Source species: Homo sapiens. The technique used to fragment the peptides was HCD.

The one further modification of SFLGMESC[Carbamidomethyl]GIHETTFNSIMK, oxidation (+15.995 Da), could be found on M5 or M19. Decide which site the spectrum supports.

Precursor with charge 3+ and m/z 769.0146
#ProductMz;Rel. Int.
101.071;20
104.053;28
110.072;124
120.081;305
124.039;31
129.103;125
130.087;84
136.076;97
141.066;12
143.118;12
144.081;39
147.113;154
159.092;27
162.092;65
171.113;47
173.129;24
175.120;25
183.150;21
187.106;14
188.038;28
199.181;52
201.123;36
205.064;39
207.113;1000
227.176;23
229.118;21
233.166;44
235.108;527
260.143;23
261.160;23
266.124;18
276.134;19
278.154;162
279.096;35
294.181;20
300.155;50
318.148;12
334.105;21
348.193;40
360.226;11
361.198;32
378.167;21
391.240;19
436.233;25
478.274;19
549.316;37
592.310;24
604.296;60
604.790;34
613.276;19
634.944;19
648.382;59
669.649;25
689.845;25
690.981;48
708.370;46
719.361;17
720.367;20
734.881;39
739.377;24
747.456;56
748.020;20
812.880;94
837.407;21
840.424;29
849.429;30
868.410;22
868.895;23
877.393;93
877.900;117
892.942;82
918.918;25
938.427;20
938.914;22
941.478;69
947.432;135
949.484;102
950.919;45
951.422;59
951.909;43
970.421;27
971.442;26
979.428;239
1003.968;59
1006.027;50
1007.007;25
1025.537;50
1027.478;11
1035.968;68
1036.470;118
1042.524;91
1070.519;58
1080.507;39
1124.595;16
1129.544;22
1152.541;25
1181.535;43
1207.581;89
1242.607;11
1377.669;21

Ion evidence (y2 at 278.154, y14 2+ at 812.880 and y15 2+ at 877.393) fits M5, not M19. Assigned site M5: SFLGM[Oxidation]ESC[Carbamidomethyl]GIHETTFNSIMK.

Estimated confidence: 0.99
Ion assignments: 104.053: immonium M, 110.072: immonium H, 120.081: immonium F, 129.103: y1-H2O, 130.087: y1-NH3, 143.118: int(LG-CO), 147.113: y1, 171.113: int(LG), 173.129: int(SI-CO), 201.123: int(SI), 205.064: int(GM[Oxidation]), 207.113: a2, 233.166: int(FL-CO), 235.108: b2, 260.143: y2-H2O, 261.160: int(FL), 278.154: y2, 318.148: int(LGM[Oxidation]), 334.105: int(GM[Oxidation]E), 348.193: b3, 391.240: y3, 478.274: y4, 592.310: y5, 604.296: y10 2+, 690.981: y18 3+, 739.377: y6, 812.880: y14 2+, 840.424: y7, 868.895: y15-NH3 2+, 877.393: y15 2+, 877.900: y15 2+ iso1, 918.918: y16-CH4SO 2+, 941.478: y8, 947.432: y17-CH4SO 2+, 950.919: y16 2+, 951.422: y16 2+ iso1, 970.421: y17-H2O 2+, 979.428: y17 2+, 1003.968: y18-CH4SO 2+, 1035.968: y18 2+, 1036.470: y18 2+ iso1, 1070.519: y9, 1207.581: y10, 1377.669: y12